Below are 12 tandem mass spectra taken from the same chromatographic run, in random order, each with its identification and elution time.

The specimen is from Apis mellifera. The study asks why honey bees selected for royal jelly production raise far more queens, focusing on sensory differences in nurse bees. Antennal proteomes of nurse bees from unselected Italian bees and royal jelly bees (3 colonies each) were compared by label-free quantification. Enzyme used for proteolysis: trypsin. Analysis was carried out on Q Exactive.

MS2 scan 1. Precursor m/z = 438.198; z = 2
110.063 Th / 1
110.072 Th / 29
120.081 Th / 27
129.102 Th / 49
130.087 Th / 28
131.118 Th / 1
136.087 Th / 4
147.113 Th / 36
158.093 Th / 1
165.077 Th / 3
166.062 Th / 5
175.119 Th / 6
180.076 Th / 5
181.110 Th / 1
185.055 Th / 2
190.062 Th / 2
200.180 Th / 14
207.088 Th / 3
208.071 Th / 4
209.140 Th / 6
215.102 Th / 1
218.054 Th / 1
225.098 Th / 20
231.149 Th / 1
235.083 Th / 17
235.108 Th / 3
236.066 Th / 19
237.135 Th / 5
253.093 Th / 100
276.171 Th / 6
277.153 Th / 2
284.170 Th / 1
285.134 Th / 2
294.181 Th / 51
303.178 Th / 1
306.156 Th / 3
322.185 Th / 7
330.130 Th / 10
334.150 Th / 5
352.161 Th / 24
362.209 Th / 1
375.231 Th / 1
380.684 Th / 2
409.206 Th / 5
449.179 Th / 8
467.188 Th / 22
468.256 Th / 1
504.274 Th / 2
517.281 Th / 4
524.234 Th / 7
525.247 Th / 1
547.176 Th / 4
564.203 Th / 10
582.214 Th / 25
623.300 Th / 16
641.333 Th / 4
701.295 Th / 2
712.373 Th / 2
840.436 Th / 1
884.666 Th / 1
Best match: DHVDDFK
Certainty: high
Peak annotations: y1 +K = 147.11; y2 +F = 294.18; y3 +D = 409.21; y4 +D = 524.23; y5 +V = 623.30; y6++ +H = 380.68; b2 +DH = 253.09; b3 +V = 352.16; b4 +D = 467.19; b5 +D = 582.21; y1-H2O = 129.10; y1-NH3 = 130.09; y2-H2O = 276.17; y2-NH3 = 277.15; b2-H2O = 235.08; b3-H2O = 334.15; b4-H2O = 449.18; b5-H2O = 564.20; a2 = 225.10; int HV-CO = 209.14; int VD = 215.10; int HV = 237.14; int VDD = 330.13; imm. H = 110.07; imm. F = 120.08
Retention time: 9.6 min

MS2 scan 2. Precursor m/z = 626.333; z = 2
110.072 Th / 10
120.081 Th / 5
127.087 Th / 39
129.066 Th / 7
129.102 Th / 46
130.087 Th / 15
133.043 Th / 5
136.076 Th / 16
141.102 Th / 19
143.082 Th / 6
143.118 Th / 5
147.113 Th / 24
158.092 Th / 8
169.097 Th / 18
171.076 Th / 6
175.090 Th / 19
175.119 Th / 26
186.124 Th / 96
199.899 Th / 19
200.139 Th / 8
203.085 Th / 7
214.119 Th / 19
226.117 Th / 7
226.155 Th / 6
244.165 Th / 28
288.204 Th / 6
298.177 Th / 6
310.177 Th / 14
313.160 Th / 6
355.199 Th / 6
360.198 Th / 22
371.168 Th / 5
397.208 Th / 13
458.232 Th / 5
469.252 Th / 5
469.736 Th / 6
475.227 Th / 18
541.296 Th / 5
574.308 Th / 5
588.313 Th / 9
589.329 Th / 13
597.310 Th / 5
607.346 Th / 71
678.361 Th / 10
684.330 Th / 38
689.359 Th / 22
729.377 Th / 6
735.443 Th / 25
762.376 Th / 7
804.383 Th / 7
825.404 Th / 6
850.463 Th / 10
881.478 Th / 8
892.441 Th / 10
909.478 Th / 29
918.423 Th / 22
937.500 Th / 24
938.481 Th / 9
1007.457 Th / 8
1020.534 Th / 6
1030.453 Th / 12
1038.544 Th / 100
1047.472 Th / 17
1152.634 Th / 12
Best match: NVTSDKPLSYK
Certainty: high
Peak annotations: y1 +K = 147.11; y2 +Y = 310.18; y3 +S = 397.21; y5 +PL = 607.35; y6 +K = 735.44; y7 +D = 850.46; y8 +S = 937.50; y8++ = 469.25; y9 +T = 1038.54; b2 +NV = 214.12; y1-H2O = 129.10; y1-NH3 = 130.09; y5-H2O = 589.33; y9-H2O = 1020.53; a2 = 186.12; int KP = 226.16; int PLS = 298.18; imm. Y = 136.08
Retention time: 12.0 min

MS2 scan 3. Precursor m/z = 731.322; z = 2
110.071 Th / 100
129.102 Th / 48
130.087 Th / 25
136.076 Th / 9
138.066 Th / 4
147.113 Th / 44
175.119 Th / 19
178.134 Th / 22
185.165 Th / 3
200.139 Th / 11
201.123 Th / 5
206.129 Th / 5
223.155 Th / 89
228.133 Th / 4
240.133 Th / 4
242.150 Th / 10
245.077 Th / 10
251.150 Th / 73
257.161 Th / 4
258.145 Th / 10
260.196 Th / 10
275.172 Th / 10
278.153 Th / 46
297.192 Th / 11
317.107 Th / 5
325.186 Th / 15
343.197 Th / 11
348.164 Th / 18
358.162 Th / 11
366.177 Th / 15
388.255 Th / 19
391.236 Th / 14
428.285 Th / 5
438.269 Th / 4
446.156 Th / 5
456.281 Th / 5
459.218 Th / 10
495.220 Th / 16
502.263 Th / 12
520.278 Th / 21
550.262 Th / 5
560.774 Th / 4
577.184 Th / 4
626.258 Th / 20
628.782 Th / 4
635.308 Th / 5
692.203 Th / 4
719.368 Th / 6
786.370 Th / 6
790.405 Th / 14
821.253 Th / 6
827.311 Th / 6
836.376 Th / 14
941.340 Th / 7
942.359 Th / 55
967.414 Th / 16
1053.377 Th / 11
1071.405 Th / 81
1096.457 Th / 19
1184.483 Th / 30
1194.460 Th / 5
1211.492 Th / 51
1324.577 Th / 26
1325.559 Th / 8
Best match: HLDEMSNDEIMK
Certainty: high
Peak annotations: y1 +K = 147.11; y2 +M = 278.15; y3 +I = 391.24; y4 +E = 520.28; y5 +D = 635.31; y7 +SN = 836.38; y8 +M = 967.41; y9 +E = 1096.46; y10 +D = 1211.49; y11 +L = 1324.58; b2 +HL = 251.15; b3 +D = 366.18; b4 +E = 495.22; b5 +M = 626.26; b8 +SND = 942.36; b9 +E = 1071.41; b10 +I = 1184.48; y1-H2O = 129.10; y1-NH3 = 130.09; y4-H2O = 502.26; y10-NH3 = 1194.46; b3-H2O = 348.16; b9-H2O = 1053.38; a2 = 223.16; int DE = 245.08; int SND = 317.11; int LDE = 358.16; imm. H = 110.07
Retention time: 28.3 min

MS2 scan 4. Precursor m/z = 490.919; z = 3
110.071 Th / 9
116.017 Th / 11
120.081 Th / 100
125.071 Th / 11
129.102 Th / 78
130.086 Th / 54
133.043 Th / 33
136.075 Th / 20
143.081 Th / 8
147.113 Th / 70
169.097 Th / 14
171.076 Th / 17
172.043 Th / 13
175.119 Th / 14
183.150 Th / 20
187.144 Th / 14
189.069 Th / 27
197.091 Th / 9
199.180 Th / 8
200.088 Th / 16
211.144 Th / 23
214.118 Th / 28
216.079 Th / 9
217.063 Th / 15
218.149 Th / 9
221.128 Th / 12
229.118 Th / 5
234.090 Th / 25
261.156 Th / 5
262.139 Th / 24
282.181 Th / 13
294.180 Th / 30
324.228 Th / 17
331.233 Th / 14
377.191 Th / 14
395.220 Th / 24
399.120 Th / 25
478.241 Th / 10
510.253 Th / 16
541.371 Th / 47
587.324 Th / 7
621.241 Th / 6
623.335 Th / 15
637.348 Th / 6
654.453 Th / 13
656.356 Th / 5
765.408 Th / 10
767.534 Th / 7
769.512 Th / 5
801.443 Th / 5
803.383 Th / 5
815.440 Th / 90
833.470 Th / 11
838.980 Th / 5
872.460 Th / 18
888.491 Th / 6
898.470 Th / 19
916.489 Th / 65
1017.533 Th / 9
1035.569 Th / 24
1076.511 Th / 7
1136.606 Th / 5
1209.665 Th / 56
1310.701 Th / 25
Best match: C[Carbamidomethyl]TGYRPILDTFK
Certainty: high
Peak annotations: y1 +K = 147.11; y2 +F = 294.18; y4 +DT = 510.25; y5 +L = 623.34; y7 +PI = 833.47; y10 +GYR = 1209.67; y11 +T = 1310.70; b9 = 1076.51; y1-H2O = 129.10; y1-NH3 = 130.09; b5-NH3 = 621.24; a1 = 133.04; a2 = 234.09; int PIL = 324.23; int GYR = 377.19; int TGYR = 478.24; imm. F = 120.08; imm. Y = 136.08
Retention time: 47.5 min

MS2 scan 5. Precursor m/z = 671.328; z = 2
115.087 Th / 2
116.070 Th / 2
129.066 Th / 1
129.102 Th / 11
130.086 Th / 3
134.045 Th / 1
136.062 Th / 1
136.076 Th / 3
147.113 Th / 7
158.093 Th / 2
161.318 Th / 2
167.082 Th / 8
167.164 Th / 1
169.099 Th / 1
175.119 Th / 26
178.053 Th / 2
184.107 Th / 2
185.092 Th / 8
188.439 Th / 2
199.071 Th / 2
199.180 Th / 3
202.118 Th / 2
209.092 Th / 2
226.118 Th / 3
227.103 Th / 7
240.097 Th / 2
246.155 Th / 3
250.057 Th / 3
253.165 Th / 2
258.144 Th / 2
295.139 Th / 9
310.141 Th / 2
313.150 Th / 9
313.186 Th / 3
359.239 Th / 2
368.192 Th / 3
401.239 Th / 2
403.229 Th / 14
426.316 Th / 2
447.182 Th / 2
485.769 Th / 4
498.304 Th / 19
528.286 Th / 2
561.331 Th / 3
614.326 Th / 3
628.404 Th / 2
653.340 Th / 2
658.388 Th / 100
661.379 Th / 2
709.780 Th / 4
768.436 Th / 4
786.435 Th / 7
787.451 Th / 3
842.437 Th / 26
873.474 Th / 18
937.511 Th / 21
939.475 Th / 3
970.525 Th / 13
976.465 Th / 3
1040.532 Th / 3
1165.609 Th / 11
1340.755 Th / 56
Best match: [Gln->pyro-Glu]-QMEPSQPTTIAR
Certainty: high
Peak annotations: y1 +R = 175.12; y2 +A = 246.16; y3 +I = 359.24; y5 +TT = 561.33; y6 +P = 658.39; y7 +Q = 786.44; y8 +S = 873.47; y9 +P = 970.53; y9++ = 485.77; y1-NH3 = 158.09; y7-H2O = 768.44; int PSQ-H2O = 295.14; int PSQ = 313.15
Apparently also in the isolation window: ILRDPQVDLDR (2+), giving y3 = 403.23; b4 = 498.30; y7 = 842.44; b8 = 937.51
Retention time: 26.1 min

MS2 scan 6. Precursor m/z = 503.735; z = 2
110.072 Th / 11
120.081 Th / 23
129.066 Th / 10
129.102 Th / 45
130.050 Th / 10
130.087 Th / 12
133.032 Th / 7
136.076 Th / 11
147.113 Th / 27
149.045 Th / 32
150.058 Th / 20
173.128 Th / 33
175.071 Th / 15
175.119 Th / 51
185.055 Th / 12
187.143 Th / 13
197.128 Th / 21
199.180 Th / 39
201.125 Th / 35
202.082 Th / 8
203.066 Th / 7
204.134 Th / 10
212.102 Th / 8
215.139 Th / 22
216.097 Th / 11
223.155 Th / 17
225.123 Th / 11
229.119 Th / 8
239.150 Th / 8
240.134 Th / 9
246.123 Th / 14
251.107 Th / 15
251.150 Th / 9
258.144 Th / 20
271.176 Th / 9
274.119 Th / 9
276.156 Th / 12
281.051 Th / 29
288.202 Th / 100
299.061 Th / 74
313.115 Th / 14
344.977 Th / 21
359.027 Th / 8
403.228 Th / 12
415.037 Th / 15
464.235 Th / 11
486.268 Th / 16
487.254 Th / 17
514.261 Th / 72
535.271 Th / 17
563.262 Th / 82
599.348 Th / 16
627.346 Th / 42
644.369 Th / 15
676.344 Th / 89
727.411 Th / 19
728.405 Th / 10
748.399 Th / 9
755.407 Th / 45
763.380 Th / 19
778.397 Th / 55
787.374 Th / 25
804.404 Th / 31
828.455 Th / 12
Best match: DSQIC[Carbamidomethyl]DLR
Certainty: high
Peak annotations: y1 +R = 175.12; y2 +L = 288.20; y3 +D = 403.23; y4 +C[Carbamidomethyl] = 563.26; y5 +I = 676.34; y6 +Q = 804.40; b2 +DS = 203.07; y2-NH3 = 271.18; y6-NH3 = 787.37; b2-H2O = 185.06; b3-H2O = 313.12; a2 = 175.07
Retention time: 16.8 min

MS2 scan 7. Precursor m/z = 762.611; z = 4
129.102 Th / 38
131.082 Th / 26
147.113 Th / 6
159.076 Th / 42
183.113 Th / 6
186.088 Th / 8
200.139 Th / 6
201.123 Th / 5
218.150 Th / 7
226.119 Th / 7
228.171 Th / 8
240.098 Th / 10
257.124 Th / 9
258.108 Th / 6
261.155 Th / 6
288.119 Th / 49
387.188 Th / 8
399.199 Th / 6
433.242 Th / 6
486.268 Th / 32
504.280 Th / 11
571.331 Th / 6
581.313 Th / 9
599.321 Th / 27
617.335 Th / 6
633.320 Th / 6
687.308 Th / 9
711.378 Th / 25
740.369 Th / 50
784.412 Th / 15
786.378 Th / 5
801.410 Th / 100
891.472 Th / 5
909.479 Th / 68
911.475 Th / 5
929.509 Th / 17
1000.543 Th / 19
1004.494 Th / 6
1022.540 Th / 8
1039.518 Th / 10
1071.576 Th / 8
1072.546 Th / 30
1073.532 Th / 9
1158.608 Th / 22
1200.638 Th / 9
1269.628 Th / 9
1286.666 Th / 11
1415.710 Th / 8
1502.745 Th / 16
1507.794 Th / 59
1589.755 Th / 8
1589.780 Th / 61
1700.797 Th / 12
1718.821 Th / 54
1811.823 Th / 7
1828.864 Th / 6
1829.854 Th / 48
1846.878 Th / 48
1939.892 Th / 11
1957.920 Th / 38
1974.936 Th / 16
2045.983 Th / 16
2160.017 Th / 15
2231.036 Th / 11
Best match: SAEVGAGSSAANAQQESSEQSAAKPAEASQAK
Certainty: high
Peak annotations: y1 +K = 147.11; y2 +A = 218.15; y4 +SQ = 433.24; y5 +A = 504.28; y6 +E = 633.32; y8 +PA = 801.41; y9 +K = 929.51; y10 +A = 1000.54; y11 +A = 1071.58; y12 +S = 1158.61; y13 +Q = 1286.67; y14 +E = 1415.71; y15 +S = 1502.75; y16 +S = 1589.78; y17 +E = 1718.82; y18 +Q = 1846.88; y19 +Q = 1974.94; y20 +A = 2045.98; y21 +N = 2160.02; y22 +A = 2231.04; b2 +SA = 159.08; b3 +E = 288.12; b4 +V = 387.19; y1-H2O = 129.10; y2-H2O = 200.14; y2-NH3 = 201.12; y5-H2O = 486.27; y17-H2O = 1700.80; y18-H2O = 1828.86; y18-NH3 = 1829.85; y19-NH3 = 1957.92; a2 = 131.08; int AN = 186.09; int QE-H2O = 240.10; int QQ = 257.12; int QE = 258.11
Apparently also in the isolation window: EPVKYPTPQPQNK (2+), giving y2 = 261.16; y6 = 711.38; y8 = 909.48; y9 = 1072.55; y10 = 1200.64
Retention time: 11.8 min

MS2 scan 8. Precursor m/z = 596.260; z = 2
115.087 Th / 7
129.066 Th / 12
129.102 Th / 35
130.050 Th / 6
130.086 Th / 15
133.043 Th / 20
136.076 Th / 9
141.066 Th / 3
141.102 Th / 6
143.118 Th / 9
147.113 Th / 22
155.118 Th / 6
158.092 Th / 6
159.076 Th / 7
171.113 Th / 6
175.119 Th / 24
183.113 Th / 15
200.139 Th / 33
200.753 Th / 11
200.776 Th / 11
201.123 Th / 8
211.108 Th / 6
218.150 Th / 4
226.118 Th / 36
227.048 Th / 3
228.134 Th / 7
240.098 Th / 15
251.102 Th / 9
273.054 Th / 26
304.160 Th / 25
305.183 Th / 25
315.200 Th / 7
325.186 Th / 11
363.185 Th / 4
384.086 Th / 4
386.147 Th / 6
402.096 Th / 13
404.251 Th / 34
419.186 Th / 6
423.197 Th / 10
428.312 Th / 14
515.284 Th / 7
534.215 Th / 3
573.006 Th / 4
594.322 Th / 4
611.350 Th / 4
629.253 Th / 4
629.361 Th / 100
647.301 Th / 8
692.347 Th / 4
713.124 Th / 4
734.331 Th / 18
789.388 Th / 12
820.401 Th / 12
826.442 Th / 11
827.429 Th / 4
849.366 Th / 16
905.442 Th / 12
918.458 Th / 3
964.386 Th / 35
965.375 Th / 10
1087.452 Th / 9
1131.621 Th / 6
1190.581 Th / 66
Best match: NLDDSIDDER
Certainty: high
Peak annotations: y1 +R = 175.12; y2 +E = 304.16; y3 +D = 419.19; y4 +D = 534.22; y5 +I = 647.30; y6 +S = 734.33; y7 +D = 849.37; y8 +D = 964.39; b2 +NL = 228.13; y1-NH3 = 158.09; b2-NH3 = 211.11; a2 = 200.14
Retention time: 18.2 min

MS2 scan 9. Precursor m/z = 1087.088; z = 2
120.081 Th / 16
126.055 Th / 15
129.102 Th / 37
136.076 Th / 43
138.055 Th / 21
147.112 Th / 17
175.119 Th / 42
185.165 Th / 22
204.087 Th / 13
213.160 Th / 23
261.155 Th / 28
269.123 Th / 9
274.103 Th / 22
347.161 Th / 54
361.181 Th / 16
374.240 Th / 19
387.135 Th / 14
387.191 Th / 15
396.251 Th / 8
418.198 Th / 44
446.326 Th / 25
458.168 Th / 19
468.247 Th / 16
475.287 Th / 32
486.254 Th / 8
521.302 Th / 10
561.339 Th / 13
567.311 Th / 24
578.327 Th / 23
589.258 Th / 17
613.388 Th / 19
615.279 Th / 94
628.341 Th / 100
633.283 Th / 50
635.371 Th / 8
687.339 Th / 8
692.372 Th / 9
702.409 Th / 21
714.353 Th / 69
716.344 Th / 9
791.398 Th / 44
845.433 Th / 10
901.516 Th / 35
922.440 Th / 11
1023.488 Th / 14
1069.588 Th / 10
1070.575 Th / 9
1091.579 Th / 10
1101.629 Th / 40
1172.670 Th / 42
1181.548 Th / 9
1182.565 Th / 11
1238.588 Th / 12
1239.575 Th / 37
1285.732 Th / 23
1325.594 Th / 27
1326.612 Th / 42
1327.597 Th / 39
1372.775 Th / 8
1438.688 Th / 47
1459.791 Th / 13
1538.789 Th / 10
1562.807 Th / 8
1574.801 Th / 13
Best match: VLTGDLDSSLASLAQNLTINK
Certainty: high
Peak annotations: y1 +K = 147.11; y2 +N = 261.16; y3 +I = 374.24; y4 +T = 475.29; y6 +NL = 702.41; y8 +AQ = 901.52; y10 +SL = 1101.63; y11 +A = 1172.67; y12 +L = 1285.73; y13 +S = 1372.78; y14 +S = 1459.79; b2 +VL = 213.16; b5 +TGD = 486.25; b7 +LD = 714.35; y1-H2O = 129.10; y11-NH3++ = 578.33; b5-H2O = 468.25; a2 = 185.17; int TGD = 274.10
Retention time: 98.5 min

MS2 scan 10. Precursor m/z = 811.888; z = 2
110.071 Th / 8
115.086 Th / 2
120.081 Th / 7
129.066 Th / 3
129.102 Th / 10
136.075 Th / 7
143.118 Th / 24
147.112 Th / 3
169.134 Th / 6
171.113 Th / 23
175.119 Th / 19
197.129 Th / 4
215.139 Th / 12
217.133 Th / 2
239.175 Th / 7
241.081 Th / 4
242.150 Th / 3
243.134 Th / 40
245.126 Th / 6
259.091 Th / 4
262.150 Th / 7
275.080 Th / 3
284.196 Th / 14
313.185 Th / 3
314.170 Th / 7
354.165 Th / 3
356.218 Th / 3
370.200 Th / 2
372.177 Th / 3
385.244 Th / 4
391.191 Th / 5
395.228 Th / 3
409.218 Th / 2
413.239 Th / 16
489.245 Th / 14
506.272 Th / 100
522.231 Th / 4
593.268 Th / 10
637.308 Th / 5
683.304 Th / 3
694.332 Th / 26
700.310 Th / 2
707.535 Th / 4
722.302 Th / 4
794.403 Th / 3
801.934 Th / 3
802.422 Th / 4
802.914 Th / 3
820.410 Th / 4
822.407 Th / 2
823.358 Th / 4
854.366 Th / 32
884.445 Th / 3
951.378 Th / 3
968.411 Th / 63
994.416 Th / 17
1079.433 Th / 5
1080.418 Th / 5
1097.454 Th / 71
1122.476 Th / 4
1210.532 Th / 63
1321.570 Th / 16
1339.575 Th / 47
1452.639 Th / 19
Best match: AVIELENC[Carbamidomethyl]GMPFSR
Certainty: high
Peak annotations: y1 +R = 175.12; y2 +S = 262.15; y3 +F = 409.22; y4 +P = 506.27; y5 +M = 637.31; y6 +G = 694.33; y7 +C[Carbamidomethyl] = 854.37; y8 +N = 968.41; y9 +E = 1097.45; y10 +L = 1210.53; y11 +E = 1339.58; b2 +AV = 171.11; b3 +I = 284.20; b4 +E = 413.24; y2-NH3 = 245.13; y4-NH3 = 489.25; y8-NH3 = 951.38; y9-H2O = 1079.43; y9-NH3 = 1080.42; y11-H2O = 1321.57; b4-H2O = 395.23; a2 = 143.12; a4 = 385.24; int IE-CO = 215.14; int IE = 243.13; int NC[Carbamidomethyl] = 275.08; int ELE-H2O = 354.17; int IEL = 356.22; int ELE = 372.18; imm. F = 120.08
Retention time: 59.7 min

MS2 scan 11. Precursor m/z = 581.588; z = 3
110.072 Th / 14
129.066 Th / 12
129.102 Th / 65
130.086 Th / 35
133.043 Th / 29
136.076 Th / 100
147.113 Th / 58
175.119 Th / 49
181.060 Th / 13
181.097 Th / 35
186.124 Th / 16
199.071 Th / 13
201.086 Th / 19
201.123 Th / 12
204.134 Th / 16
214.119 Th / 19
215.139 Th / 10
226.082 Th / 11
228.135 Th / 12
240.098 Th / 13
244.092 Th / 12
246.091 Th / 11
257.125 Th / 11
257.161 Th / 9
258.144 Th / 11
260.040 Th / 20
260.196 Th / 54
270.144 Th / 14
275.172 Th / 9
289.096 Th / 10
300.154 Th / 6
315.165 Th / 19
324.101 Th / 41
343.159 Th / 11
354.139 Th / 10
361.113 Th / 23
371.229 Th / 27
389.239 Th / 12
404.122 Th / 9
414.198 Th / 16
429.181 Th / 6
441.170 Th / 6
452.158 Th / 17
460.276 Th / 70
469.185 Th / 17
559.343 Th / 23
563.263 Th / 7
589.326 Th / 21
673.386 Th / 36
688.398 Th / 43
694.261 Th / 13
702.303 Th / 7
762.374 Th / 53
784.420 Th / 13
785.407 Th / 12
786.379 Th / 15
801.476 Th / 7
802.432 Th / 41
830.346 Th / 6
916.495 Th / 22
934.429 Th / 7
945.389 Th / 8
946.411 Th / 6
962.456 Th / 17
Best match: YC[Carbamidomethyl]QQNSC[Carbamidomethyl]ENVAEIK
Certainty: high
Peak annotations: y1 +K = 147.11; y2 +I = 260.20; y3 +E = 389.24; y4 +A = 460.28; y5 +V = 559.34; y6 +N = 673.39; y7 +E = 802.43; y8 +C[Carbamidomethyl] = 962.46; b2 +YC[Carbamidomethyl] = 324.10; b3 +Q = 452.16; b5 +QN = 694.26; y1-H2O = 129.10; y1-NH3 = 130.09; y3-H2O = 371.23; y7-H2O = 784.42; y7-NH3 = 785.41; int NV-CO = 186.12; int AE = 201.09; int NV = 214.12; int EN-H2O = 226.08; int EN = 244.09; int QQ = 257.13; int C[Carbamidomethyl]Q = 289.10; int VAE = 300.15; int ENV = 343.16; int C[Carbamidomethyl]EN = 404.12; int ENVA = 414.20; imm. C(cam) = 133.04; imm. Y = 136.08
Retention time: 17.2 min

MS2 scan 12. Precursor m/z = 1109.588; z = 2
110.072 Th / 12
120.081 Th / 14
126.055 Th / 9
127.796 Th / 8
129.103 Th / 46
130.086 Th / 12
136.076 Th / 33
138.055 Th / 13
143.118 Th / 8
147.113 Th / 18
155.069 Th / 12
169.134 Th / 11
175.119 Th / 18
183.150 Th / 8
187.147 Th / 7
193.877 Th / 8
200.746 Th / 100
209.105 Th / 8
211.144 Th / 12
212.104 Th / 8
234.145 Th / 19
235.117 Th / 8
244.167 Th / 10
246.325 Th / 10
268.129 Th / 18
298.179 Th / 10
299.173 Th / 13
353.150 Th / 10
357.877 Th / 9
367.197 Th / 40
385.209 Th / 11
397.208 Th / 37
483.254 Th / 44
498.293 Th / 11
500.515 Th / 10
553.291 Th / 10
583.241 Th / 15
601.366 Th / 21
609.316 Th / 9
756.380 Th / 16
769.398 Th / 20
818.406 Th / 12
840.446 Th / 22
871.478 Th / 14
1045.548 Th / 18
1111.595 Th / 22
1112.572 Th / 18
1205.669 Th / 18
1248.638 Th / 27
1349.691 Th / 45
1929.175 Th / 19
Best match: SPTVLEELTHGTLAASTLYSK
Certainty: high
Peak annotations: y1 +K = 147.11; y2 +S = 234.15; y3 +Y = 397.21; y7 = 769.40; y8 +A = 840.45; y11 +GTL = 1111.60; y12 +H = 1248.64; y13 +T = 1349.69; b4 = 385.21; b5 +L = 498.29; b7 +EE = 756.38; y1-H2O = 129.10; y1-NH3 = 130.09; b3-H2O = 268.13; b4-H2O = 367.20; b6-H2O = 609.32; imm. H = 110.07; imm. Y = 136.08
Retention time: 100.6 min